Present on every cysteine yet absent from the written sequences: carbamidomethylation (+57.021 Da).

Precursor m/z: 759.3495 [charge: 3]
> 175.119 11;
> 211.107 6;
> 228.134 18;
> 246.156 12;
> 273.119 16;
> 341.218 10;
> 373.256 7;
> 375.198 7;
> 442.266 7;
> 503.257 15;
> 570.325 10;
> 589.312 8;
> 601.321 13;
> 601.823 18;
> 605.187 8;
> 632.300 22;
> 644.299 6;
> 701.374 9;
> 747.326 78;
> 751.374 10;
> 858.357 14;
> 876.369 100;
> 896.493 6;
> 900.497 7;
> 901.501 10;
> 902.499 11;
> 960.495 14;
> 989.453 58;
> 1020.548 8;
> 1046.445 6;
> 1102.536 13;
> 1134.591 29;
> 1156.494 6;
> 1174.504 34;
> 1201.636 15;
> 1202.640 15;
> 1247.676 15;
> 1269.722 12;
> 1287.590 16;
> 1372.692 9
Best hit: VQLTQMDDDQLLEN(+0.98)EQEAR
Confidence: almost certain, 99%
PTMs: deamidation on N14 | Calculated monoisotopic mass: 2275.0274 Da | Precursor mass error: -0.3 ppm | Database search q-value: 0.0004 | Source protein: Condensin complex subunit 1 (dpy-28, Q9U2M1) | Position in protein: 653-671 | Organism: Caenorhabditis elegans
Identified fragments:
mz,ion
175.119,y1+
211.107,b2-NH3+
228.134,b2+
246.156,y2+
341.218,b3+
375.198,y3+
442.266,b4+
503.257,y4+
570.325,b5+
632.300,y5+
747.326,y6+
858.357,y7-H2O+
876.369,y7+
989.453,y8+
1046.445,b9+
1102.536,y9+
1156.494,b10-H2O+
1174.504,b10+
1287.590,b11+

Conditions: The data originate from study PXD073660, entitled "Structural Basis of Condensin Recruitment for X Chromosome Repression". Sample: Caenorhabditis elegans. Protein cleavage by trypsin. Mass spectrometer used: Orbitrap Ascend.